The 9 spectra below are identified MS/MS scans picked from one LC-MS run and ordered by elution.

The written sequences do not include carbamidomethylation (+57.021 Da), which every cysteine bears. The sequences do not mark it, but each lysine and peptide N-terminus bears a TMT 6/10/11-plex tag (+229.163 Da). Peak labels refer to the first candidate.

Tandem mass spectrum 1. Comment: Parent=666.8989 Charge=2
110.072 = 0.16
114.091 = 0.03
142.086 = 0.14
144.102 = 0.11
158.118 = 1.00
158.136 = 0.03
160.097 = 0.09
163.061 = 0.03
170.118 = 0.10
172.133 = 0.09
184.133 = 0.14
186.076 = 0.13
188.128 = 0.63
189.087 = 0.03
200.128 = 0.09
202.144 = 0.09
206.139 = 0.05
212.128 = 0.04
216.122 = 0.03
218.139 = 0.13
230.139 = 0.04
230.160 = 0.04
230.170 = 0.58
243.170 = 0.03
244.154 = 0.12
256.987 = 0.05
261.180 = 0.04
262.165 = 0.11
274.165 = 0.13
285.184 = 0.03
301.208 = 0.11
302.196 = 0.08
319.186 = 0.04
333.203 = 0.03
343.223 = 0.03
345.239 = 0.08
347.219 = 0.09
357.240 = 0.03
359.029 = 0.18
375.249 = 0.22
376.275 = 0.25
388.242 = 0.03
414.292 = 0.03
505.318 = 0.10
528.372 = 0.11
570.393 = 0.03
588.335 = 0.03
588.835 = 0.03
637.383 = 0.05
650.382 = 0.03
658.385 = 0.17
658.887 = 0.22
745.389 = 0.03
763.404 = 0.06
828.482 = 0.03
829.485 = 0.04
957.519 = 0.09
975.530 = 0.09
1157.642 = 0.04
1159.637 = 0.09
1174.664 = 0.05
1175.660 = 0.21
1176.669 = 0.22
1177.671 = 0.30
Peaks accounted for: intact tag 230.170, y1+ 376.275, precursor-NH3++ M+1 658.887, precursor-NH3++ 658.385, b1+ 301.208, y2+ 505.318, b6+ 957.519, y4+ 763.404, b2+ 414.292, b3+ 570.393, y4-H2O+ 745.389, b5+ 828.482
What it could be:
- ALREEEK (confidence 0.90)
Modifications: only the fixed ones; Species: Mus musculus; Order taken from the database: none

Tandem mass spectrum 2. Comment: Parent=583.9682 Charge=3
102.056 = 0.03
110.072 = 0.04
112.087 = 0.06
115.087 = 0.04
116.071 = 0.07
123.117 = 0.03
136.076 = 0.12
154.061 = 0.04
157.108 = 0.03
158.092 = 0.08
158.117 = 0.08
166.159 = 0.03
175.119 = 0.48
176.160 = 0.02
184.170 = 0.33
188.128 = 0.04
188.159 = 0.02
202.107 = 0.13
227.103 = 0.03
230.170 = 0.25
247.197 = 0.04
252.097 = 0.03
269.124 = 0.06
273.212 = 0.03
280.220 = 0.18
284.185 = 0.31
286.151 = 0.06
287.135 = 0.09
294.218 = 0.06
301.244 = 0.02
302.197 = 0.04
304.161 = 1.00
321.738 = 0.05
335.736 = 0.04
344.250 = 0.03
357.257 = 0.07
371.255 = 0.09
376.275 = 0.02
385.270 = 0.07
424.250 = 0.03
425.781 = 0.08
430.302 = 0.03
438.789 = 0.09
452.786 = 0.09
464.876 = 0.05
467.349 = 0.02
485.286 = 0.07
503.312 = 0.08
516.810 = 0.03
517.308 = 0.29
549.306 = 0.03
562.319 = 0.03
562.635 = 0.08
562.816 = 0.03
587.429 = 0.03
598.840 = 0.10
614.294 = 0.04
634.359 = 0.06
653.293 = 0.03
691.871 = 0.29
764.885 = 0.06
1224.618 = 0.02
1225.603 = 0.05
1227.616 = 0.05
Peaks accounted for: y2+ 304.161, y1+ 175.119, intact tag 230.170, immonium Y 136.076, y2-NH3+ 287.135, y1-NH3+ 158.092, precursor-CH4SO+++ 562.635, y2-H2O+ 286.151, b1++ 294.218, immonium R-NH3 112.087, immonium E 102.056, b5++ 549.306, y5+ 653.293, y1-H2O+ 157.108, b1+ 587.429
What it could be:
- KM[Oxidation]AYEYADER (confidence 0.90)
Modifications: oxidation on M2; Species: Mus musculus; Order taken from the database: M2-E5, Y6-D8

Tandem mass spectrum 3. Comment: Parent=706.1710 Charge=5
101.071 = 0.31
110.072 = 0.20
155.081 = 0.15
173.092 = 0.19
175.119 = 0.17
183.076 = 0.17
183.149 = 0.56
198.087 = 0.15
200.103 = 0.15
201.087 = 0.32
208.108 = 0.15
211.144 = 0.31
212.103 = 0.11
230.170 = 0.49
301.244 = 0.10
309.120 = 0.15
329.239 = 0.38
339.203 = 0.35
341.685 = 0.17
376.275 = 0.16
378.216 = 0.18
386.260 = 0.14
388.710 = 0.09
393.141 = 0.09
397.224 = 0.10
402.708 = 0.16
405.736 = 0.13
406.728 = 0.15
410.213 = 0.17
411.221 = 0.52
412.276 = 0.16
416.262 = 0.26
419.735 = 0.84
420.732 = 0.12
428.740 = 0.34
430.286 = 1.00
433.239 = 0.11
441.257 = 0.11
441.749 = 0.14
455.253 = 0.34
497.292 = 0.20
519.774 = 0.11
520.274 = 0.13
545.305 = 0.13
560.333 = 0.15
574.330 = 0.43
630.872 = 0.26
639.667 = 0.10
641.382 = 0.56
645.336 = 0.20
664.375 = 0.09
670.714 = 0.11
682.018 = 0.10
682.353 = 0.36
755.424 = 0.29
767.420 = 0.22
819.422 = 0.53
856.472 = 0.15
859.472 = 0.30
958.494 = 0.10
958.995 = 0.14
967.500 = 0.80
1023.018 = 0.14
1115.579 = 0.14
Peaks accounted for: b2+ 430.286, y15++ 967.500, b4+ 641.382, y7+ 819.422, intact tag 230.170, b1+ 329.239, internal QPL 339.203, immonium Q 101.071, b5+ 755.424, y4+ 416.262, y11++ 767.420, immonium H 110.072, y15+++ 645.336, y7++ 410.213, y6++ 341.685, y1+ 175.119, b2-H2O+ 412.276, b6+ 856.472, y15-NH3++ 958.995, y16-NH3++ 1023.018, y5+ 545.305, y15-H2O++ 958.494, a1+ 301.244
What it could be:
- VTPNNTAEAQPLQPTSDLKEDHHEIGAR (confidence 0.90)
Modifications: only the fixed ones; Species: Mus musculus; Order taken from the database: P3-N4, A7-Q13, P14-D17, L18-D21, I25-A27

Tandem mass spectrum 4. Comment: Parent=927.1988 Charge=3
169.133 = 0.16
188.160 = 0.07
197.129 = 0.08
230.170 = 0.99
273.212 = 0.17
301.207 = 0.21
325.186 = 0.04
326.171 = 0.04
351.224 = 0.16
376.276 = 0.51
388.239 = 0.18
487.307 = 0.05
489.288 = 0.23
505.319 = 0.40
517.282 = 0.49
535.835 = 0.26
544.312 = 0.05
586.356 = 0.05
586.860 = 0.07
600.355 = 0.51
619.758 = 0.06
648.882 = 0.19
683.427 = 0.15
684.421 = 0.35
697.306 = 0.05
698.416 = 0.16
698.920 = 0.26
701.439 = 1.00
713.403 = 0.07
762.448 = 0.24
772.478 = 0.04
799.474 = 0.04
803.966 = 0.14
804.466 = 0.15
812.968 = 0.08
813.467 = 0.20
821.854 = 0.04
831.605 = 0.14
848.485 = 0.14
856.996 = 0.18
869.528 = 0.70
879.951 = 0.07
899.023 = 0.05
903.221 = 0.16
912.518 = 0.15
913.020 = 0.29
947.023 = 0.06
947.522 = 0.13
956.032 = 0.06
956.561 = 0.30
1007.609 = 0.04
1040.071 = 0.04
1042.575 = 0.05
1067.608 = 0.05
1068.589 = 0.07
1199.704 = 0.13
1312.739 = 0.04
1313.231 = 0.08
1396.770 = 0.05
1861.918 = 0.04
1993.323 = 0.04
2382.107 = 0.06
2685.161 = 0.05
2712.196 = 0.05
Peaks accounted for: y4+ 701.439, intact tag 230.170, y6+ 869.528, b7++ 600.355, y1+ 376.276, b3+ 517.282, y2+ 505.319, y7+ 956.561, b13++ M+1 913.020, b9++ M+1 698.920, b6++ 535.835, b10++ 762.448, a3+ 489.288, b1+ 301.207, b8++ 648.882, b2+ 388.239, a1+ 273.212, b9++ 698.416, y4++ 351.224, internal PV-CO 169.133, y4-H2O+ 683.427, b11-H2O++ M+1 804.466, b13++ 912.518, b12++ 848.485, b11-H2O++ 803.966, b14-NH3++ 947.522, b7+ 1199.704, internal PV 197.129, b11++ 812.968, b5+ 713.403, b14-H2O++ 947.023, b14++ 956.032, y2-H2O+ 487.307, y5+ 772.478, internal EPV 326.171, b16++ 1040.071, internal PVQ 325.186
What it could be:
- ASEPVKEPVQTAQSPAPVEK (confidence 0.99)
Modifications: only the fixed ones; Species: Mus musculus; Order taken from the database: P4-V5, P17-V18

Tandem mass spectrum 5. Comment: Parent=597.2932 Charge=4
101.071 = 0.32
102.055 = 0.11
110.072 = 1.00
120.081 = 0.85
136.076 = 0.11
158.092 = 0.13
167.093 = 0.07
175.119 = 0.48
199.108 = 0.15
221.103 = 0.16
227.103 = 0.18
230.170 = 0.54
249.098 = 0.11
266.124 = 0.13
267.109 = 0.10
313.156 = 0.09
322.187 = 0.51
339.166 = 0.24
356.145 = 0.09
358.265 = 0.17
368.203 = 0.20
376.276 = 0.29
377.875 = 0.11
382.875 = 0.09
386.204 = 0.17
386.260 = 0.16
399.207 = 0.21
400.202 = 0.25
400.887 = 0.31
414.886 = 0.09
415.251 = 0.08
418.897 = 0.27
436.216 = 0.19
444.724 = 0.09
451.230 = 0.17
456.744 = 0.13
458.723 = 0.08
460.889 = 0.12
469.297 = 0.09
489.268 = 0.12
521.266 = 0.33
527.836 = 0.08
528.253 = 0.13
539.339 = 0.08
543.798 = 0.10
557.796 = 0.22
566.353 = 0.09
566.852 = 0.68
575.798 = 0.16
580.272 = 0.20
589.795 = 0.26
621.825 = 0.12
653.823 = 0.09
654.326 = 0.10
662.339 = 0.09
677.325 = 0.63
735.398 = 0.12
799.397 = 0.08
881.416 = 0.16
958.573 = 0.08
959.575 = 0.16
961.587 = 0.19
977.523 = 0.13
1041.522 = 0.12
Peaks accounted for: immonium H 110.072, immonium F 120.081, y5+ 677.325, intact tag 230.170, y2+ 322.187, y1+ 175.119, b7++ 521.266, immonium Q 101.071, b8++ 589.795, b5++ 400.202, y5++ 339.166, y4+ 580.272, b9+++ 436.216, internal PE 227.103, y3+ 451.230, a2+ 358.265, b2+ 386.260, y7+ 881.416, internal PE-CO 199.108, b6++ 456.744, y1-NH3+ 158.092, b7-CH4SO+ 977.523, internal HQ 266.124, b5-CH4SO+ 735.398, b7+ 1041.522, internal EH-H2O 249.098, immonium E 102.055, internal EH 267.109, b9++ M+1 654.326, internal PEE 356.145, b4+ 662.339, b3-CH4SO+ 469.297, b9++ 653.823, b5+ 799.397
What it could be:
- GVM[Oxidation]EHLEHQAQGFPEEFR (confidence 0.99)
Modifications: oxidation on M3; Species: Mus musculus; Order taken from the database: G1-V2, M3-E4, A10-Q11, G12-F13

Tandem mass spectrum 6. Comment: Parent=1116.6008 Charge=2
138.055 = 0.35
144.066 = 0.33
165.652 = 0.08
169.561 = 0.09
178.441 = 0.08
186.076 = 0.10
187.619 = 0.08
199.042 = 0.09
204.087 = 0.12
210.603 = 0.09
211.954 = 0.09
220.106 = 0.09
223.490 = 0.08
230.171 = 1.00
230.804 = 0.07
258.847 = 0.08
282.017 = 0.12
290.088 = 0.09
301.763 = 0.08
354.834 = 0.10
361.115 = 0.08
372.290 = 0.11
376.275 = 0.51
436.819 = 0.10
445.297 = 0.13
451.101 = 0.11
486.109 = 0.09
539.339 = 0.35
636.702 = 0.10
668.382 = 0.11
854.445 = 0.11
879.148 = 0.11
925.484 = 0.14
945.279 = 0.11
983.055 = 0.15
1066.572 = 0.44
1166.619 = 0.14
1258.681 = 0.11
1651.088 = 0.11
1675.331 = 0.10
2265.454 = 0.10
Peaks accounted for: intact tag 230.171, y1+ 376.275, b7+ 1066.572, y2+ 539.339, y6+ 925.484, y8+ 1166.619, y3+ 668.382, y5+ 854.445
What it could be:
- TRYTVTDLQAGEEYK (confidence 0.90)
Modifications: only the fixed ones; Species: Mus musculus; Order taken from the database: T1-D7, L8-Q9, G11-E12

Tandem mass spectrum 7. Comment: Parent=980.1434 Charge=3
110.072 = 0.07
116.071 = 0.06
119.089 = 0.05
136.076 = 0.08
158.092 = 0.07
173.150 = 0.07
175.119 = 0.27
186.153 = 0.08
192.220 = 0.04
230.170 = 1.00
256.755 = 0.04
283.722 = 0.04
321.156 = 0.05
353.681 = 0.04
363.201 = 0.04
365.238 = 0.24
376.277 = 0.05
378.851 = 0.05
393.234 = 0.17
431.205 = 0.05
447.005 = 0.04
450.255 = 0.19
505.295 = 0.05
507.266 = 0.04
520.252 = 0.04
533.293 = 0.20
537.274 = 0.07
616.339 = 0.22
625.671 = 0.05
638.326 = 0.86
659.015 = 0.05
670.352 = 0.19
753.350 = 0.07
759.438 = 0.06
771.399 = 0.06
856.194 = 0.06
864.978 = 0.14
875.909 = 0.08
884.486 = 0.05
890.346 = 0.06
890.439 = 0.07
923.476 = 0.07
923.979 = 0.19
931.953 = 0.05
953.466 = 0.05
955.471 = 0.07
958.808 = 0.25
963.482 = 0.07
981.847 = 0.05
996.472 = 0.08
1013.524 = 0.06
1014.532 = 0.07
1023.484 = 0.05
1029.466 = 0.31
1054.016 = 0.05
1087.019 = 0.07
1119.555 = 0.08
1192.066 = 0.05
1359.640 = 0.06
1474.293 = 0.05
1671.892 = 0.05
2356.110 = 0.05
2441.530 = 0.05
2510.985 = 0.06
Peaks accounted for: intact tag 230.170, y5+ 638.326, y8+ 1029.466, y1+ 175.119, precursor-CH4SO+++ 958.808, a1+ 365.238, b3-CH4SO+ 533.293, b2+ 450.255, b4-CH4SO+ 670.352, b1+ 393.234, immonium Y 136.076, y4+ 537.274, immonium H 110.072, y1-NH3+ 158.092, b7-CH4SO+ M+1 1014.532, y6+ 753.350, b7-CH4SO+ 1013.524, b5-CH4SO+ 771.399, b6-CH4SO+ 884.486, y2-NH3+ 321.156, y4-NH3+ 520.252
What it could be:
- YGM[Oxidation]HTLEISKCDFEDTAQYR (confidence 0.90)
Modifications: oxidation on M3; Species: Mus musculus; Order taken from the database: M3-D12, F13-E14, A17-Y19

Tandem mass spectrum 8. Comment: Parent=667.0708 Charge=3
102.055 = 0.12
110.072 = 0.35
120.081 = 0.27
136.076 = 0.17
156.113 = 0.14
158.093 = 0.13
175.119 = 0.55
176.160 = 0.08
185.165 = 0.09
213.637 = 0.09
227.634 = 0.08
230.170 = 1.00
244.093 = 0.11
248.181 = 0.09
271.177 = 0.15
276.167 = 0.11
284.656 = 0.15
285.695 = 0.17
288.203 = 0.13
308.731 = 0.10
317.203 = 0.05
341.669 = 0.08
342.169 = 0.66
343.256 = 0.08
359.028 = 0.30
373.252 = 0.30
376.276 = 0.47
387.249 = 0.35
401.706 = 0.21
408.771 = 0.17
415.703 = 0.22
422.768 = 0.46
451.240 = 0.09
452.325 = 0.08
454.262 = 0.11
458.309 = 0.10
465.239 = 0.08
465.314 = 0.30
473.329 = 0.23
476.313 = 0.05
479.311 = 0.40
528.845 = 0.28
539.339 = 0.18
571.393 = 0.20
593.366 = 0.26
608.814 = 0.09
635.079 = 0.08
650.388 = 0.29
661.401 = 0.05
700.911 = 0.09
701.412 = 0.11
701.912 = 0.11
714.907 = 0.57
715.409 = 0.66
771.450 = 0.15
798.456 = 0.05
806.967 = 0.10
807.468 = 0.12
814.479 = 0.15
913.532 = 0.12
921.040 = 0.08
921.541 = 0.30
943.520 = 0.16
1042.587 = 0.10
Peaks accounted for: intact tag 230.170, b9++ M+1 715.409, b9++ 714.907, y1+ 175.119, b4++ 422.768, b5++ 479.311, b3++ 387.249, b8++ 650.388, b6++ 528.845, b7++ 593.366, y5+ 571.393, y8+ 943.520, b10++ 771.450, y2-NH3+ 271.177, y7+ 814.479, y1-NH3+ 158.093, y2+ 288.203, b11++ M+1 807.468, immonium E 102.055, y9+ 1042.587, y4+ 458.309, b11++ 806.967, b11-NH3++ 798.456, precursor-NH3+++ 661.401
What it could be:
- GKEALVENEIAVLR (confidence 0.99)
Modifications: only the fixed ones; Species: Mus musculus; Order taken from the database: G1-E3

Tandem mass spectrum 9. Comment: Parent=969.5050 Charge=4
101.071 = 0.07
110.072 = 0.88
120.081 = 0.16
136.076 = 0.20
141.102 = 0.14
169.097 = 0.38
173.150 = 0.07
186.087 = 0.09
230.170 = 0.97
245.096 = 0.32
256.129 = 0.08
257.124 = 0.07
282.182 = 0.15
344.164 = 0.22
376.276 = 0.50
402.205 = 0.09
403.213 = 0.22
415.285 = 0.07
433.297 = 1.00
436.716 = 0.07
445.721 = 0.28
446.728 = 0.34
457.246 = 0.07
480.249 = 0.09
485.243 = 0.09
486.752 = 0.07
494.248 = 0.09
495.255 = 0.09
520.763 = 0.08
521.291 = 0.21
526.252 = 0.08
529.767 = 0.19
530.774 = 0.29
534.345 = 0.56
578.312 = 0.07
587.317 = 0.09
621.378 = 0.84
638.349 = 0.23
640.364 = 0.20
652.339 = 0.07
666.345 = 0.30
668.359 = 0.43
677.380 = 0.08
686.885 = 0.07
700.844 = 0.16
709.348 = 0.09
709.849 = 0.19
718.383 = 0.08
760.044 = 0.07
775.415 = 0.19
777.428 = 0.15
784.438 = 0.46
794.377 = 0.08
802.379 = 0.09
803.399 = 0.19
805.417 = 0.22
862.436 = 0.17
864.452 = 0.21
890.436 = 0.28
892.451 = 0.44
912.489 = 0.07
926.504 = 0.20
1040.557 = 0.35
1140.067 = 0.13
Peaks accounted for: y2+ 433.297, intact tag 230.170, immonium H 110.072, y4+ 621.378, y3+ 534.345, y1+ 376.276, y5+ 784.438, b6+ 892.451, b4+ 668.359, internal PA 169.097, y8+ 1040.557, b6++ 446.728, internal PM[Oxidation] 245.096, b8++ 530.774, internal PM[Oxidation]V 344.164, b5+ 805.417, b5++ 403.213, a6+ 864.452, b3+ 521.291, immonium Y 136.076, a4+ 640.364, immonium F 120.081, a5+ 777.428, internal PAL 282.182, internal PA-CO 141.102, b9++ 587.317, b11++ 709.348, b7++ 495.255, b13++ 802.379, internal GQ 186.087, internal PALED 526.252, internal SPA 256.129, internal FDGK 677.380, internal AGQ 257.124, b9-H2O++ 578.312, y2-H2O+ 415.285, immonium Q 101.071, internal PM[Oxidation]VL 457.246
What it could be:
- FGSFHSPALEDADFDGKPM[Oxidation]VLVAGQYSTGK (confidence 0.99)
Modifications: oxidation on M19; Species: Mus musculus; Order taken from the database: F1-S3, E10-D11, A12-D13, F14-V22, A23-Q25

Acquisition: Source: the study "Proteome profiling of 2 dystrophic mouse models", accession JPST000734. The biological material was derived from Mus musculus. Proteome profiling of tibialis anterior muscle from wild-type C57BL/6 mice and two dystrophin-deficient Duchenne muscular dystrophy models (mdx and mdx52) at three ages, with three mice per group. Each age was analysed as one TMT10 set containing all three genotypes, then fractionated by peptide isoelectric focusing. Recorded for this sample: strain: C57BL/6 background; material: tibialis anterior muscle; health: mixed: healthy and Duchenne muscular dystrophy models; multiplexed genotypes: wild type, mdx, mdx52 (3 mice each); fraction: IEF fraction 71. Proteolysis was carried out with trypsin. Spectra were acquired by HCD fragmentation; the instrument was Q Exactive.